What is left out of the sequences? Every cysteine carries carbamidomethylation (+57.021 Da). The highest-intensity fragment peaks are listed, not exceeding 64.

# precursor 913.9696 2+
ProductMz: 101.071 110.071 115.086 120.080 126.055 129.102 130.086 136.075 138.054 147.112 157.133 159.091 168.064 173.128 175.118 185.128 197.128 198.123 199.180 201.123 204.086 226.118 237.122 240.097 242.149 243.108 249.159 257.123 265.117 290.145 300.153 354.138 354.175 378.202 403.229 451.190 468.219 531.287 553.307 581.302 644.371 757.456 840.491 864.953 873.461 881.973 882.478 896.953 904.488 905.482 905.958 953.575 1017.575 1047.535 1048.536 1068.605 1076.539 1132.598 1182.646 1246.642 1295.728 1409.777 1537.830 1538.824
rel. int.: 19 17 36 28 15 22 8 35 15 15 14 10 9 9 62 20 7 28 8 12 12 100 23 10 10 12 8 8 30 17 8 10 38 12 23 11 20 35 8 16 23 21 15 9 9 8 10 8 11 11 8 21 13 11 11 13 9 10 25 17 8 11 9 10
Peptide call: PQQNLNDLM[Oxidation]LLQLDR, high, 99%
Modifications: oxidation on M9
Mass error: -6.0 ppm
Bonds covered: 13 of 14
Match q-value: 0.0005
Organism: Homo sapiens
Observed mass: 1825.925 Da
Stretches of unproven order: P1-Q2
Fragment ions:
175.118 → y1
290.145 → y2
403.229 → y3
531.287 → y4
644.371 → y5
757.456 → y6
904.488 → y7
1017.575 → y8
1132.598 → y9
1246.642 → y10
226.118 → b2
354.175 → b3
468.219 → b4
581.302 → b5
840.491 → y7-CH4SO
953.575 → y8-CH4SO
1068.605 → y9-CH4SO
1182.646 → y10-CH4SO
1295.728 → y11-CH4SO
1409.777 → y12-CH4SO
1537.830 → y13-CH4SO
451.190 → b4-NH3
198.123 → a2
553.307 → a5
881.973 → p-CH4SO^2
242.149 → int(LQ)
243.108 → int(QN)
257.123 → int(QQ)
101.071 → Imm-Q
882.478 → p-CH4SO^2 M+1
1538.824 → y13-CH4SO M+1

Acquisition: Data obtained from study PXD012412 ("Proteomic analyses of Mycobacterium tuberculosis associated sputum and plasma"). The study's record names Mycobacterium tuberculosis and Homo sapiens. Recorded for this sample: extract: FASP tryptic digest. Digestion was done with trypsin. These are HCD spectra acquired on Q Exactive.